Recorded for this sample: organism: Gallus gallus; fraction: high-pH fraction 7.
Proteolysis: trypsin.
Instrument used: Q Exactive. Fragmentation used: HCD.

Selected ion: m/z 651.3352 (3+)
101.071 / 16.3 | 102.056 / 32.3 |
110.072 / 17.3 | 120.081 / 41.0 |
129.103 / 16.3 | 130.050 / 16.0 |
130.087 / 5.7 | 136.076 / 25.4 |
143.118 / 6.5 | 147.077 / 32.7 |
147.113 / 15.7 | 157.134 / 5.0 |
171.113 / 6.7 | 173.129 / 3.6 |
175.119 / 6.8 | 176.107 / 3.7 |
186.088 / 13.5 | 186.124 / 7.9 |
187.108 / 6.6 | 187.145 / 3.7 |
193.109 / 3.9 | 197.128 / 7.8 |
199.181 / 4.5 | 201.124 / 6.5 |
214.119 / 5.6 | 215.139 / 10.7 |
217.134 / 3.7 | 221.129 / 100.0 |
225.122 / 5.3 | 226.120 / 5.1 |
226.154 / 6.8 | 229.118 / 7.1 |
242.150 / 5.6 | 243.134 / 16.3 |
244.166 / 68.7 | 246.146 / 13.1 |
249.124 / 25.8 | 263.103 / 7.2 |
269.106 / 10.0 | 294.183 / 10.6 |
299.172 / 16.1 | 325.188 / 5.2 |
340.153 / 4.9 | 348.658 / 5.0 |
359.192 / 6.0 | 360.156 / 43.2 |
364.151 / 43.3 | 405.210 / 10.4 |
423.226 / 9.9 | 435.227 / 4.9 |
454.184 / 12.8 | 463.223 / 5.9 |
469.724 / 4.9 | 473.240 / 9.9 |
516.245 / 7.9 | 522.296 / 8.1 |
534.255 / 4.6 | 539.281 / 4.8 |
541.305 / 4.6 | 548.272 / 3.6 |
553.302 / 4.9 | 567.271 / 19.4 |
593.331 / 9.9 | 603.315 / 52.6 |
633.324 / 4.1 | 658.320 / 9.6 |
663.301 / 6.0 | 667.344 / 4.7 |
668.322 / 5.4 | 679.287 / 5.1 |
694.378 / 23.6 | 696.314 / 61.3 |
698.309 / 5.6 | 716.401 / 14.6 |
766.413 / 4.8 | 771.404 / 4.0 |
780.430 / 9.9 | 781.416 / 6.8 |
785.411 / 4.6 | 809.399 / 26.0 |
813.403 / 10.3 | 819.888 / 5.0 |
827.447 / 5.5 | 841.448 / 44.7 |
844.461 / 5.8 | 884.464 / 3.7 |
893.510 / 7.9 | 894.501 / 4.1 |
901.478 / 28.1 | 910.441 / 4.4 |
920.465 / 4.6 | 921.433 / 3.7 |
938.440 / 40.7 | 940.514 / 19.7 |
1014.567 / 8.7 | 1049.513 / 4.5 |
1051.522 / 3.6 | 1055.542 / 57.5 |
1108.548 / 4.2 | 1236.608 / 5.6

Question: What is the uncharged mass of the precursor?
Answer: Subtract 1.00728 from the m/z and multiply the result by 3: 1950.984 Da.

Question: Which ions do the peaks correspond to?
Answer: 244.17 = y2+, 696.31 = b6+, 603.32 = y5+, 360.16 = internal PFD, 120.08 = imm(F), 938.44 = b8+, 102.06 = imm(E), 901.48 = y8+, 809.40 = b7+, 567.27 = b5+, 110.07 = imm(H), 129.10 = y1-H2O+, 101.07 = imm(Q), 299.17 = internal ANL, 147.11 = y1+, 716.40 = y6+, 454.18 = b4+, 269.11 = b2+, 473.24 = internal LPFD, 1014.57 = y9+, 226.15 = y2-H2O+, 359.19 = y3+, 844.46 = y7+, 130.09 = y1-NH3+, 1236.61 = b11+, 668.32 = a6+, 679.29 = b6-NH3+, 348.66 = b6++, 469.72 = b8++, 539.28 = a5+, 910.44 = a8+, 1108.55 = b10+, 1051.52 = b9+

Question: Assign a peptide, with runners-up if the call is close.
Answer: HMANLEIELGQLPFDPK (near certain)
Likely co-fragmented peptide: TFDVFTAVEFK [z=2] - 249.12 = b2+, 294.18 = y2+, 364.15 = b3+, 423.23 = y3+, 522.30 = y4+, 593.33 = y5+, 694.38 = y6+, 841.45 = y7+, 940.51 = y8+, 1055.54 = y9+